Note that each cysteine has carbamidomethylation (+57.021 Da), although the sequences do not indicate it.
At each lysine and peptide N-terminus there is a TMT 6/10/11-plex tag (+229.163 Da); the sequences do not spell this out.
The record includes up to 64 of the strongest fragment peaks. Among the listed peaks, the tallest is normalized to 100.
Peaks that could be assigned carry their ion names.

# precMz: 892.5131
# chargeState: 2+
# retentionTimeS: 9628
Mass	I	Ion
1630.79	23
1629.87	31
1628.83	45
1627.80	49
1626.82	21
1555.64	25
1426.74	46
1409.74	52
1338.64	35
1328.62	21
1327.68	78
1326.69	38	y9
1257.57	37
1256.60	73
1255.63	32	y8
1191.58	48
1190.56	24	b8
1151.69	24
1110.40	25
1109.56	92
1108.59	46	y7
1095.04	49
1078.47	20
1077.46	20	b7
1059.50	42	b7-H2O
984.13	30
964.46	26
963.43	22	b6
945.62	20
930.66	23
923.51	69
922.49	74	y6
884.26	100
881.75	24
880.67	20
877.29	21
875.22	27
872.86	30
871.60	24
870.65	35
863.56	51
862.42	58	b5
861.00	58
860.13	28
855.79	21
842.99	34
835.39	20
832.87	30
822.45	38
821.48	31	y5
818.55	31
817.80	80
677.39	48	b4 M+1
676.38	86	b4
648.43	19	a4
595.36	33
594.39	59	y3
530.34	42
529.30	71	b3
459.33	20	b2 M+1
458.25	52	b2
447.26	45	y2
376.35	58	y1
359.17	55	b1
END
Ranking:
#1 EVAFWTNLFAK: 0.99
Modifications: only the fixed ones
Error: +2.4 ppm
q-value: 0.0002
From protein: Liver carboxylesterase 1 (CES1, P23141)
Organism: Homo sapiens
Order not shown by the fragments: none

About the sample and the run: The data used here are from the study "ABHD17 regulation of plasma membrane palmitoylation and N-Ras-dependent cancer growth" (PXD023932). Sample organism: Homo sapiens. The sample: strain: OCI-AML3; material: cells. Peptides were generated by digestion with trypsin. Spectra were acquired by CID fragmentation. Fragment tolerance: 0.5 m/z.